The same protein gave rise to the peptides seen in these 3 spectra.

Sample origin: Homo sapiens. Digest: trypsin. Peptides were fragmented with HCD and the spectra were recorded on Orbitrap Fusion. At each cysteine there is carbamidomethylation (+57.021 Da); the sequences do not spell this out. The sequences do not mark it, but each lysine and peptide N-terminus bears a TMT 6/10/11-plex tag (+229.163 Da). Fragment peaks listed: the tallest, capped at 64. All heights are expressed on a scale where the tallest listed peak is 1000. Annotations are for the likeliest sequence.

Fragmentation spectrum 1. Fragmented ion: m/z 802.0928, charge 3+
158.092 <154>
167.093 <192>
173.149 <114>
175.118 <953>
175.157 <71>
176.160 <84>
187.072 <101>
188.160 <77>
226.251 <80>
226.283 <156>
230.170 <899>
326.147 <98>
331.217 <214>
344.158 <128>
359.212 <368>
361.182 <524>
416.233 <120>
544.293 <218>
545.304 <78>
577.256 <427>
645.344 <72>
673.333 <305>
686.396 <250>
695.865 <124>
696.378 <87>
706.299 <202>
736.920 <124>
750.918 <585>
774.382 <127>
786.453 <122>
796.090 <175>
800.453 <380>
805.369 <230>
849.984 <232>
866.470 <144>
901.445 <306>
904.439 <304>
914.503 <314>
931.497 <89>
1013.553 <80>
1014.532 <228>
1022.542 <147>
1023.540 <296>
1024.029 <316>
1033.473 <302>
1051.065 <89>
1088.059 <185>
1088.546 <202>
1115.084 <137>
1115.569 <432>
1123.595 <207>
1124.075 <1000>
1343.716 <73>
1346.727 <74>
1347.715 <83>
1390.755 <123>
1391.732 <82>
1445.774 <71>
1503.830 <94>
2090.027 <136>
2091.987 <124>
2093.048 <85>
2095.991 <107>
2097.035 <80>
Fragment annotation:
y1 175.118
y3 361.182
y5 577.256
y6 706.299
y7 805.369
y8 904.439
y9 1033.473
y10^2 695.865
y11 1503.830
y13^2 866.470
y16^2 1023.540
b1 359.212
b2 416.233
b3 544.293
b4 673.333
b6 901.445
b7 1014.532
b8^2 686.396
b9^2 750.918
b10^2 800.453
b11^2 849.984
b12^2 914.503
b14^2 1022.542
b15^2 1051.065
b16^2 1115.569
y1-NH3 158.092
y3-NH3 344.158
a1 331.217
p-H2O^3 796.090
internal-EG 187.072
whole tag 230.170
Peptide: EGQEEVLKEVVESEGER
How sure: 0.99
Alternative assignments: nothing close

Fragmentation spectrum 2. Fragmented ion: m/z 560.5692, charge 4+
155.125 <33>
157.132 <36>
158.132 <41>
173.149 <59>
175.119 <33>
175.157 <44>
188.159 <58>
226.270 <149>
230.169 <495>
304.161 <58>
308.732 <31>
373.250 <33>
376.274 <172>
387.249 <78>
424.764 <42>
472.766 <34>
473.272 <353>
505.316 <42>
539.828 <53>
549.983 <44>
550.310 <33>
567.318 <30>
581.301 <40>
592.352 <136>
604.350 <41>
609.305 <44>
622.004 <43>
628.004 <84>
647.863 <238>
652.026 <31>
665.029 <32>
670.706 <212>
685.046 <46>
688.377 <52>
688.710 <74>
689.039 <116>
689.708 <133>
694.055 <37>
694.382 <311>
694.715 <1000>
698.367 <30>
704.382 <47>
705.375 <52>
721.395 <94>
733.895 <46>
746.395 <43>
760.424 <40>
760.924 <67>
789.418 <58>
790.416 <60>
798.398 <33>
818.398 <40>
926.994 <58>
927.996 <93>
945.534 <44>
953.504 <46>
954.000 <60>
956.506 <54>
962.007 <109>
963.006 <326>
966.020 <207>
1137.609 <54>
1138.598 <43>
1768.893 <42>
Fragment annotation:
y1 376.274
y2 505.316
y3 592.352
y4 721.395
y5^2 539.828
y6^2 604.350
y7^2 647.863
y8^2 705.375
y9^2 733.895
y10^2 798.398
b3^2 387.249
b5 945.534
b5^2 473.272
b7^2 581.301
b9^3 549.983
b11^3 622.004
y10-H2O^2 789.418
whole tag 230.169
Peptide: GKEGDSEKESEK
How sure: 0.99
Alternative assignments: nothing close

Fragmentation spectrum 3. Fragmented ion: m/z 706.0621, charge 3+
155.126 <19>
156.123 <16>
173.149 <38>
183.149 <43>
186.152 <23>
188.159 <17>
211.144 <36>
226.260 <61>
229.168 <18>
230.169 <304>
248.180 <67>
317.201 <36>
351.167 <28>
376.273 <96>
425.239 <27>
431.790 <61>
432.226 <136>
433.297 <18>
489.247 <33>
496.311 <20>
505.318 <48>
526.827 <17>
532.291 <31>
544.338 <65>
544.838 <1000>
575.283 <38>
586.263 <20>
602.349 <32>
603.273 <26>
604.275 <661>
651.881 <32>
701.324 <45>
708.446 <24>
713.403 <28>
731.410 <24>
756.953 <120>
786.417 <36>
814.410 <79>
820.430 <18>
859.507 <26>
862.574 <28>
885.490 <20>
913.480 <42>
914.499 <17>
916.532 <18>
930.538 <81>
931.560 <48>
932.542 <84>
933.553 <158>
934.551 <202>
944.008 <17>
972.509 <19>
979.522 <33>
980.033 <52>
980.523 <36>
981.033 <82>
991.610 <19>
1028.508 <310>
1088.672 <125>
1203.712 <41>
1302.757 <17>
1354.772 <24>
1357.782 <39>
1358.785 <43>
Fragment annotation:
y1 376.273
y2 505.318
y3 862.574
y3^2 431.790
y4 991.610
y4^2 496.311
y5 1088.672
y5^2 544.838
y6^2 602.349
y7 1302.757
y7^2 651.881
y9^2 756.953
b1 317.201
b2 432.226
b3 489.247
b4 604.275
b5 701.324
b6 814.410
b7 913.480
b8 1028.508
b4-H2O 586.263
a6 786.417
internal-PI-CO 183.149
internal-PI 211.144
internal-DPIV 425.239
internal-PEKE 713.403
whole tag 230.169
Peptide: SDGDPIVDPEKEK
How sure: 0.99
Alternative assignments: nothing close

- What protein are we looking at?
  SWI/SNF complex subunit SMARCC2 (SMARCC2, Q8TAQ2).

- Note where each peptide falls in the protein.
  GKEGDSEKESEK (801-812), SDGDPIVDPEKEK (813-825), EGQEEVLKEVVESEGER (829-845).

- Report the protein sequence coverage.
  Covered residues: 42/1214 (3%).